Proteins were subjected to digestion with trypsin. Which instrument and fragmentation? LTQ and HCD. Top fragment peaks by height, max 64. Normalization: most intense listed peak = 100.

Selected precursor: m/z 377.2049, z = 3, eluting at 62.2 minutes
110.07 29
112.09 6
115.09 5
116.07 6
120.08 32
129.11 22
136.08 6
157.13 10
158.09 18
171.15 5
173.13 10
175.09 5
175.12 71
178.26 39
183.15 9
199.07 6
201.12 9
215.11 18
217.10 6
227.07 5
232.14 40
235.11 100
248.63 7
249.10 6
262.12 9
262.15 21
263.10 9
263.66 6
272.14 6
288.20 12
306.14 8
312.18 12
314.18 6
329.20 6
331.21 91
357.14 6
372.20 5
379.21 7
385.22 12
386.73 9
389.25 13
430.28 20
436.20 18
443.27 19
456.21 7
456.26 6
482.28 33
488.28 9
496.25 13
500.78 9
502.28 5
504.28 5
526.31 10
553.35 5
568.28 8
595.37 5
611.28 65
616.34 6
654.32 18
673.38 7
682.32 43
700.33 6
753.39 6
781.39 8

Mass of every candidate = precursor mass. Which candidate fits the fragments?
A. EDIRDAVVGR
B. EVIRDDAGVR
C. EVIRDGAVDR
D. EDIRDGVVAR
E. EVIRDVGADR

EDIRDAVVGR, option A.

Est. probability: 99%
Peak assignments: 175.12 = y1, 232.14 = y2, 331.21 = y3, 430.28 = y4, 616.34 = y6, 386.73 = y7^2+, 443.27 = y8^2+, 500.78 = y9^2+, 700.33 = b6, 158.09 = y1-NH3, 215.11 = y2-NH3, 314.18 = y3-NH3, 227.07 = b2-H2O, 496.25 = b4-H2O, 248.63 = b4-H2O^2+, 611.28 = b5-H2O, 306.14 = b5-H2O^2+, 682.32 = b6-H2O, 781.39 = b7-H2O, 272.14 = int RD, 385.22 = int DIR, 456.26 = int IRDA, 112.09 = imm R-NH3